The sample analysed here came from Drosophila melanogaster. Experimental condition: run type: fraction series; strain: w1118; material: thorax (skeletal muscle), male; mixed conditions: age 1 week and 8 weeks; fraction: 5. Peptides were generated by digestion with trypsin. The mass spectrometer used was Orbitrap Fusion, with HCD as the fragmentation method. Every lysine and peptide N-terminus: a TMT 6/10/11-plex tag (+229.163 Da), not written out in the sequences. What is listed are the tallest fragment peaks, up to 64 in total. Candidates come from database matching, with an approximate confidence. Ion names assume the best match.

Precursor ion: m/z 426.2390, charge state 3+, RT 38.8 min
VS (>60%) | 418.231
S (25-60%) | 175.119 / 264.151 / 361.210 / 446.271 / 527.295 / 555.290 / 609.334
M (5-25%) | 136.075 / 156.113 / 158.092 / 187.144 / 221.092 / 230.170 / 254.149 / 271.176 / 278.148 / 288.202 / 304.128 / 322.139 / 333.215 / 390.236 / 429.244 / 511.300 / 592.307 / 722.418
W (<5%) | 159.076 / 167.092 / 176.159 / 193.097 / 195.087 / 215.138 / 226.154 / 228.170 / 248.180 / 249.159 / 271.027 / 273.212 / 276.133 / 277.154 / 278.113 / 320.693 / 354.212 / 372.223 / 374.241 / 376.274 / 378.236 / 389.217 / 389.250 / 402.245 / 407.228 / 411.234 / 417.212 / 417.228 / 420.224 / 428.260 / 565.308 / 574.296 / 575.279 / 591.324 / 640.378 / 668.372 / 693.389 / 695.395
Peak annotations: 136.075 imm Y, 158.092 y1-NH3, 159.076 int GT, 167.092 int GH-CO, 175.119 y1, 187.144 int TL-CO, 193.097 int YG-CO, 195.087 int GH, 215.138 int TL, 221.092 int YG, 230.170 cleaved tag, 249.159 int IY-CO, 271.176 y2-NH3, 277.154 int IY, 278.148 b3^2+, 288.202 y2, 304.128 int YGT-H2O, 322.139 int YGT, 333.215 a1, 361.210 b1, 372.223 y3-NH3, 389.250 y3, 390.236 a2, 418.231 b2, 428.260 y4-H2O, 429.244 y4-NH3, 446.271 y4, 527.295 a3, 555.290 b3, 591.324 y5-H2O, 592.307 y5-NH3, 609.334 y5, 640.378 a4, 668.372 b4, 722.418 y6
Top candidate: MGHIYGTLR
Match confidence: high
Close rivals: none found
Formula: C54[13C]4H94N15[15N]O14S
Calculated monoisotopic mass: 1275.6961 Da
Precursor mass error: -0.7 ppm
Bonds covered: 8 of 8
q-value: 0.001
Taxon: Drosophila melanogaster
Observed mass: 1275.695 Da